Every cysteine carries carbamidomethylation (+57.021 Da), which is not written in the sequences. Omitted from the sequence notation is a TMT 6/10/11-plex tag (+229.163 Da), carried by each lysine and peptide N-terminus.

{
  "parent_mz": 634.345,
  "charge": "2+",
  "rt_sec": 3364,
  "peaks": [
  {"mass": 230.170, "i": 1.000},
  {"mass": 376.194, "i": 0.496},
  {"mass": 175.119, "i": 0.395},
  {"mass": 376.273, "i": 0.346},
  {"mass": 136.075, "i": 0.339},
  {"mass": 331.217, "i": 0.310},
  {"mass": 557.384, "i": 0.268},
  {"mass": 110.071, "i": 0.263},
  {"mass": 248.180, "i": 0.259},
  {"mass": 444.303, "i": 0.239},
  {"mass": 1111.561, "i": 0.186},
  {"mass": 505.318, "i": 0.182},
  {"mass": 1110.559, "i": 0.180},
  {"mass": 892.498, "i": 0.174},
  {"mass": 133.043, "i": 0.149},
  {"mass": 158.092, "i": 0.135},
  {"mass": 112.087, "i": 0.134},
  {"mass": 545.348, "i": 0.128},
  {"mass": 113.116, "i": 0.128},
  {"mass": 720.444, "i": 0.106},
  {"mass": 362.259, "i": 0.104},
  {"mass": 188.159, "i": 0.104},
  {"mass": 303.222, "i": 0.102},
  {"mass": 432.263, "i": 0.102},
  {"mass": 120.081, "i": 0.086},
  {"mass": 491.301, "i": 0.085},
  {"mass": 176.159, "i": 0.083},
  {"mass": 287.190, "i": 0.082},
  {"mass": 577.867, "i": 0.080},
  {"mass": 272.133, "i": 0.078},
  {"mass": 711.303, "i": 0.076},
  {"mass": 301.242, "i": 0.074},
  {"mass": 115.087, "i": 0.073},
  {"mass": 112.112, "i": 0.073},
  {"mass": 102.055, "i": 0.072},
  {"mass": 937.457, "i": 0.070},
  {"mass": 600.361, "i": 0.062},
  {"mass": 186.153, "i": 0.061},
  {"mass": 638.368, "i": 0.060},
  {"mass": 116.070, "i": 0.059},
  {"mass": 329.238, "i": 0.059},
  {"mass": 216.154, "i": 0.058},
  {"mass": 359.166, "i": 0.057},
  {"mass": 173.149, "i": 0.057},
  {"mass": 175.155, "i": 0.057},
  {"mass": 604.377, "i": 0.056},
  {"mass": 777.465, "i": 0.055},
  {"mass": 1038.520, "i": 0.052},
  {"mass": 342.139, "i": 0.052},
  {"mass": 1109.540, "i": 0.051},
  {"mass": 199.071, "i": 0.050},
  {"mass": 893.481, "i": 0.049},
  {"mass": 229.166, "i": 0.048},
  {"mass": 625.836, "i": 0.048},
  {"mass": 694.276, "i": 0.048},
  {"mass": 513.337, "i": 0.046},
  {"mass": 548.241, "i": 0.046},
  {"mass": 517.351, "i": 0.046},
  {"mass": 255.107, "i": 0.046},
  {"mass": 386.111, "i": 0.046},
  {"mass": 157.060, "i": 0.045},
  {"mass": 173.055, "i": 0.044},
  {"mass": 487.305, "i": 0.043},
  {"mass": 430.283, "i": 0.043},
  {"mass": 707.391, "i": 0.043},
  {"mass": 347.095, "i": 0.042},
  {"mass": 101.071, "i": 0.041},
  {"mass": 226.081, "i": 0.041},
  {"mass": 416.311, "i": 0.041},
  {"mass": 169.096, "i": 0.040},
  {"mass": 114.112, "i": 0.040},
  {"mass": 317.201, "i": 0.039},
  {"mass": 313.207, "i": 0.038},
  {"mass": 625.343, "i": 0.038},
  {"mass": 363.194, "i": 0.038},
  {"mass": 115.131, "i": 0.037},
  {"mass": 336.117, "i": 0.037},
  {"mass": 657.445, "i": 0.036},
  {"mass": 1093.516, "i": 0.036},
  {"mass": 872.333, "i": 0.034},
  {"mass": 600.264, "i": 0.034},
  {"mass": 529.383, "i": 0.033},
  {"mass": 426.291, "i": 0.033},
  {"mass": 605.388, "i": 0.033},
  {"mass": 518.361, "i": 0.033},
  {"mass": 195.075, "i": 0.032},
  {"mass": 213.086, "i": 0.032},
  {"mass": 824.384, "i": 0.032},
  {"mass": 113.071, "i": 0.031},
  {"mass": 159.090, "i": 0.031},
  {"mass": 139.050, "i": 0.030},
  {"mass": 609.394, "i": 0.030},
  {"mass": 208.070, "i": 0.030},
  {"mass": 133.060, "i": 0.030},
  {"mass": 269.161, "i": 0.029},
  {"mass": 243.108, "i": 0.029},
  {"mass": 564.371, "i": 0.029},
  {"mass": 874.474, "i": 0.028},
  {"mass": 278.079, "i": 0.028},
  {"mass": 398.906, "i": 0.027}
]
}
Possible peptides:
- TIIYGDSNR, probability 70%
Neutral mass: 1266.675 Da
Peak labels:
m/z 112.087: immonium R-NH3
m/z 136.075: immonium Y
m/z 158.092: y1-NH3
m/z 175.119: y1
m/z 230.170: tag ion
m/z 272.133: y2-NH3
m/z 303.222: a1
m/z 331.217: b1
m/z 336.117: YGD internal
m/z 359.166: y3-NH3
m/z 376.194: y3
m/z 416.311: a2
m/z 426.291: b2-H2O
m/z 444.303: b2
m/z 529.383: a3
m/z 548.241: y5
m/z 557.384: b3
m/z 625.343: parent-H2O 2+
m/z 625.836: parent-NH3 2+
m/z 694.276: y6-NH3
m/z 711.303: y6
m/z 720.444: b4
m/z 777.465: b5
m/z 824.384: y7
m/z 874.474: b6-H2O
m/z 892.498: b6
m/z 937.457: y8

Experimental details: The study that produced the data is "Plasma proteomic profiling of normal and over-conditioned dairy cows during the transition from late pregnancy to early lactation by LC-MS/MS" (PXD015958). Taxonomy: Bos taurus. Recorded for this sample: strain: Holstein; material: blood plasma. Proteins were subjected to digestion with trypsin. MS instrument: Q Exactive Plus.